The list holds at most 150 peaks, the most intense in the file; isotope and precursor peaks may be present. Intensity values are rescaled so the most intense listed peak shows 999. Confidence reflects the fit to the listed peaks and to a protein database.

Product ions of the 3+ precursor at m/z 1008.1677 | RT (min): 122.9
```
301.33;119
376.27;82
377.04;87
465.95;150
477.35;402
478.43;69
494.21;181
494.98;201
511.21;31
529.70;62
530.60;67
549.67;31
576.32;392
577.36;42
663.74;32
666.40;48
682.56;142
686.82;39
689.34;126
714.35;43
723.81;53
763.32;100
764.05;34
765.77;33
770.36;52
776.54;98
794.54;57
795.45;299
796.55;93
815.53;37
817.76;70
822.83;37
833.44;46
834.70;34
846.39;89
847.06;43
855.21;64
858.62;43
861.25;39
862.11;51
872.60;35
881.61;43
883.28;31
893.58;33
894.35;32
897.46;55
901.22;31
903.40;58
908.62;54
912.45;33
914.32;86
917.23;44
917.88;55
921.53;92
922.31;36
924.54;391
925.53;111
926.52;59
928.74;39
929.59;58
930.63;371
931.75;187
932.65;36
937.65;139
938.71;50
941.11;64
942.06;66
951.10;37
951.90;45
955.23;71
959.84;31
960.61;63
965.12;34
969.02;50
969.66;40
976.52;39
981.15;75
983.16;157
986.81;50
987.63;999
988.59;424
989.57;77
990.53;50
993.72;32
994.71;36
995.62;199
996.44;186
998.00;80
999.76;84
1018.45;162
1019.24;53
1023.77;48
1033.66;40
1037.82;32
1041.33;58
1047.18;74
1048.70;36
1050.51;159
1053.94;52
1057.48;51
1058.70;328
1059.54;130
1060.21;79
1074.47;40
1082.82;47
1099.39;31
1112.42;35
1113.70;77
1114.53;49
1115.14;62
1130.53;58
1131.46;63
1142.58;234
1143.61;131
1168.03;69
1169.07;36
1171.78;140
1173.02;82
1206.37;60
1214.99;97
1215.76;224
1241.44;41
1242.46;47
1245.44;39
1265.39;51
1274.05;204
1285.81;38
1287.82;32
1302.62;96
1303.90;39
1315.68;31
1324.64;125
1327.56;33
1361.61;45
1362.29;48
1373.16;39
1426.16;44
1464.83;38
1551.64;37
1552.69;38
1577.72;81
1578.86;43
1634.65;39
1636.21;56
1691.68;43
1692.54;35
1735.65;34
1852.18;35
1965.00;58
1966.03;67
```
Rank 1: [TMT6plex]-APGNLLEAM[Oxidation]C[Carbamidomethyl]C[Carbamidomethyl]DGGC[Carbamidomethyl]IAGPGSIVTK[TMT6plex], 99%
Formula: C120[13C]8H214N32[15N]2O41S4
Precursor mass error: +0.5 ppm
Matched intensity: 52%
Bonds covered: 18 of 24
Protein: Fe-hydrogenase (PAPYR_6388, A0ABQ8UFD4)
Position in protein: 525-549
Organism: Paratrimastix pyriformis
Fragment matches: y8 at 987.63, y8 isotope at 988.59, y2 at 477.35, y3 at 576.32, b7 at 924.54, y7 at 930.63, y9 at 1058.70, b6 at 795.45, b9 at 1142.58, b23++ at 1274.05, b8 at 995.62, y7 isotope at 931.75, b17++ at 1018.45, b16++ at 983.16, y7++ at 465.95, b5 at 682.56, y10 at 1171.78, b9 isotope at 1143.61, y9 isotope at 1059.54, b1 at 301.33, b7 isotope at 925.53, y5 at 776.54, b22-H2O++ at 1214.99, b10 at 1302.62, b6 isotope at 796.55, b14++ at 846.39, y1 at 376.27, b12 at 1577.72, y2 isotope at 478.43, b16 isotope at 1966.03, y16++ at 941.11, b16 at 1965.00, b14 at 1691.68, b12 isotope at 1578.86, y3 isotope at 577.36, y8-H2O at 969.66, b13 at 1634.65, y6-H2O at 815.53, b14 isotope at 1692.54

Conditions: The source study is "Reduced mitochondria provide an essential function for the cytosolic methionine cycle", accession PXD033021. The material is from Paratrimastix pyriformis. Experimental condition: material: cells; tmt channels: differential centrifugation subcellular fractions (LOPIT). The peptides result from digestion with trypsin. Peptides were fragmented with CID and the spectra were recorded on Orbitrap Fusion. MS2 resolution: low (0.5 m/z tolerance).